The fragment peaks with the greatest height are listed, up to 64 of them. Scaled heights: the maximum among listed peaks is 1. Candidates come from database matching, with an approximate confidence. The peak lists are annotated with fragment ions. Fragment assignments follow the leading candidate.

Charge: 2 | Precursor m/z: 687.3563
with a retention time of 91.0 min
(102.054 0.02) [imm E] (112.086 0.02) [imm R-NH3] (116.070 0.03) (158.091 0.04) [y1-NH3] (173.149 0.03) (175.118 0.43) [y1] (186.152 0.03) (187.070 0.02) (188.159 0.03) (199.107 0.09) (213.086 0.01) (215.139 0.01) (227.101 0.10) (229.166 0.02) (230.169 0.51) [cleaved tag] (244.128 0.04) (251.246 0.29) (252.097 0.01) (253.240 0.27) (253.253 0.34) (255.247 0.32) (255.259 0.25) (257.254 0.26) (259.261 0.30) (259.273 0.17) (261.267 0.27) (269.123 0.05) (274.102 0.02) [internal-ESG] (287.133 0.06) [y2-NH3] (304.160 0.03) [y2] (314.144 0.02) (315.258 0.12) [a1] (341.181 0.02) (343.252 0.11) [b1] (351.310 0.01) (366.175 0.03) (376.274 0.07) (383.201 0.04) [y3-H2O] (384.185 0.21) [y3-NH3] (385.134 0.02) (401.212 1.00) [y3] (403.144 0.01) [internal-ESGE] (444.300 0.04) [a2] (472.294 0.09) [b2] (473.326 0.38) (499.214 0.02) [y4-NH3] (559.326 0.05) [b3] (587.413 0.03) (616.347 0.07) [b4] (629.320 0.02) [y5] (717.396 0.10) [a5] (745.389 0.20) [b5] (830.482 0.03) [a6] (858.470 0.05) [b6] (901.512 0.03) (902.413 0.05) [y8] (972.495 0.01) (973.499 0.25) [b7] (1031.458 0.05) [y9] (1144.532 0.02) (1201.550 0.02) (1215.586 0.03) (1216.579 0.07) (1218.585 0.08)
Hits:
  [+229.1629]-IESGELDPER (confidence 0.99)
PTMs: a TMT 6/10/11-plex tag on the N-terminus; Elemental formula: C55[13C]4H97N14[15N]O22; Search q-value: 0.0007; Species: Mytilus galloprovincialis; Residues whose order the peaks leave open: none

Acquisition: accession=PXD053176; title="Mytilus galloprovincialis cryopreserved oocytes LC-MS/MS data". The sample was sourced from Mytilus galloprovincialis. Proteins were proteolysed with trypsin. Instrument | LTQ Orbitrap Elite.